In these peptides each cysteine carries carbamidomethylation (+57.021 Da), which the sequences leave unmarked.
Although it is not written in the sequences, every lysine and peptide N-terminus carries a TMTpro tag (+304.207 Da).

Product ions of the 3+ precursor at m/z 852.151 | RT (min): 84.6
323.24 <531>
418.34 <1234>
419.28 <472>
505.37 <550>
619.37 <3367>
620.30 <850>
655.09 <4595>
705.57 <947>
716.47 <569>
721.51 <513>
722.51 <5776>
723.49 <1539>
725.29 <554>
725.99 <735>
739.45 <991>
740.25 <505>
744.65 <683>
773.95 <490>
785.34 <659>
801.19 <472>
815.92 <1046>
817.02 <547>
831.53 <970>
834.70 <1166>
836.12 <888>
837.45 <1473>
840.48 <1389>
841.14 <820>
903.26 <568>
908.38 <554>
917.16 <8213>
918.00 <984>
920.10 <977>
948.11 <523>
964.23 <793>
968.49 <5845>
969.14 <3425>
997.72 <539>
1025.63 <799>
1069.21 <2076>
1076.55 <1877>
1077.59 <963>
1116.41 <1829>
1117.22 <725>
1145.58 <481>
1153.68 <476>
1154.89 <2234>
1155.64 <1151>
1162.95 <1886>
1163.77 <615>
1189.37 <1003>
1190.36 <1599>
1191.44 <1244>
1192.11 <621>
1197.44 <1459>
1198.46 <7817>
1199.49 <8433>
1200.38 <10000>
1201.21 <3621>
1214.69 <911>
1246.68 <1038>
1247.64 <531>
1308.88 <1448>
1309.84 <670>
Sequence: LSNPPATCTPGKPSSK - confident
PTMs: only the fixed ones; Molecular formula: C93[13C]21H191N23[15N]6O33S; Explained intensity: 40%; Backbone bonds with an ion: 9 of 15; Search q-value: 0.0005; Neutral mass: 2553.431 Da; Stretches of unproven order: P5-A6, T7-C8, P10-G11, P13-K16
Assignments:
418.34,b_1+
419.28,b_1+ isotope
505.37,b_2+
619.37,b_3+
620.30,b_3+ isotope
655.09,y_7++
705.57,y_8++
716.47,b_4+
722.51,y_4+
723.49,y_4+ isotope
836.12,y_10++
917.16,b_12++
920.10,y_12++
968.49,y_13++
1025.63,y_14++
1069.21,y_15++
1145.58,b_8+
1154.89,y_5+
1246.68,b_9+
1247.64,b_9+ isotope
1308.88,y_7+
1309.84,y_7+ isotope

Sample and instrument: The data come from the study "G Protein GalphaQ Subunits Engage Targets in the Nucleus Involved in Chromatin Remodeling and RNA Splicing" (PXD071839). This one is from Homo sapiens. Sample details: strain: HEK293A; material: cells; extract: streptavidin pulldown of biotinylated proteins; multiplexed conditions: Galphaq(Q209L)-TurboID, Galphaq(wild type)-TurboID, TurboID-CaaX control. The digest was prepared with trypsin. Acquisition details: instrument Orbitrap Fusion, fragmentation CID. Fragments were measured at unit resolution, so match them within 0.5 m/z.